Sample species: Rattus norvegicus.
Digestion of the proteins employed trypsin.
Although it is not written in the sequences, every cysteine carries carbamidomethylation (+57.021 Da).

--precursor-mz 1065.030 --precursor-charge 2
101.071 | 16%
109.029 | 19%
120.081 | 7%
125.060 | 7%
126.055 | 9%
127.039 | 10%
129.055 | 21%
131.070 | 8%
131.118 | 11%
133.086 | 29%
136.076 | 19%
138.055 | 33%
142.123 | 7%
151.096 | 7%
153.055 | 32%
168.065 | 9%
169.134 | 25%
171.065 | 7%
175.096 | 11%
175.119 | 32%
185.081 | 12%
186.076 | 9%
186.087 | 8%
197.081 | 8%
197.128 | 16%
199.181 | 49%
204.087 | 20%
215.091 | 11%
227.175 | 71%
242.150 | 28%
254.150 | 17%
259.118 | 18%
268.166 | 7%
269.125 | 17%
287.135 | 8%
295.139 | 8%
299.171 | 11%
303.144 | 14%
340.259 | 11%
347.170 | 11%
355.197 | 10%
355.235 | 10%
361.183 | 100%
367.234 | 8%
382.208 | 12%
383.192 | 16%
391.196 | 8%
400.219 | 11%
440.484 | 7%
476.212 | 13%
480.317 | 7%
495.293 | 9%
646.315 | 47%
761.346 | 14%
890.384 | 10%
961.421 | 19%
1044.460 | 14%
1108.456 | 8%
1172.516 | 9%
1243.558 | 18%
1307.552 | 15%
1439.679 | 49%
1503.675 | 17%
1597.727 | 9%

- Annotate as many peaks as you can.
  175.12 y1; 361.18 y3; 476.21 y4; 646.32 y6; 761.35 y7; 890.38 y8; 961.42 y9; 1108.46 y10; 1307.55 y12; 1503.68 y14; 227.18 b2; 340.26 b3; 287.14 y2-NH3; 1044.46 y10-CH4SO; 1172.52 y11-CH4SO; 1243.56 y12-CH4SO; 1439.68 y14-CH4SO; 199.18 a2; 268.17 internal-PVA; 299.17 internal-LQG; 355.20 internal-GTPV; 355.24 internal-LLQ; 400.22 internal-LQGT; 101.07 Q immonium

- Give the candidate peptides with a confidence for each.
  ILLQGTPVAQM(ox)AEDAVDGER 0.99

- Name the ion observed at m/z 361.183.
  m/z 361.183 is labelled y3, which refers to the last 3 residues (GER), charge 1+.